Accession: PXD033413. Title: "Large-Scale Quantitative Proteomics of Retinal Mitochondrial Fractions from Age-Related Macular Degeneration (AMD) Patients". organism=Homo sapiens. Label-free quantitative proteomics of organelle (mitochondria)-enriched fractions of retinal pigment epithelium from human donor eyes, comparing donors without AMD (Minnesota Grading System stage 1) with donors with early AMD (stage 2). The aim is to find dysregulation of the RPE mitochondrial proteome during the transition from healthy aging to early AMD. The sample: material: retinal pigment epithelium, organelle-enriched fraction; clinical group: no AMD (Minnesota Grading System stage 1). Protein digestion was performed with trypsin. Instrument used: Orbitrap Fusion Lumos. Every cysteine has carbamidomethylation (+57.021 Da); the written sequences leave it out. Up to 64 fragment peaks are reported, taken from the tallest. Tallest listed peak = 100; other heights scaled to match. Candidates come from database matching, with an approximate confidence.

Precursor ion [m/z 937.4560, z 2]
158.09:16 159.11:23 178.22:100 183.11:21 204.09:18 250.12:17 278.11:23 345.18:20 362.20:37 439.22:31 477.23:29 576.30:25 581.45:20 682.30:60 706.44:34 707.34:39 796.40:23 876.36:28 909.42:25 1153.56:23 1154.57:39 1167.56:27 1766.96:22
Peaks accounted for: y3 +SQK (362.20), y4 +D (477.23), y5 +V (576.30), y6 +M (707.34), y10 (1153.56), b3 +KTD (345.18), y10 13C (1154.57)
Candidate peptides:
- KTDFEVFDALMVDSQK picked at isotope +1 [90%]
Modified residues: none; Elemental formula: C83H129N19O28S; Share of listed intensity explained: 30%; Observed mass: 1872.897 Da (M+1 peak); Order taken from the database: K1-D3, F4-V6, F7-L10, S14-K16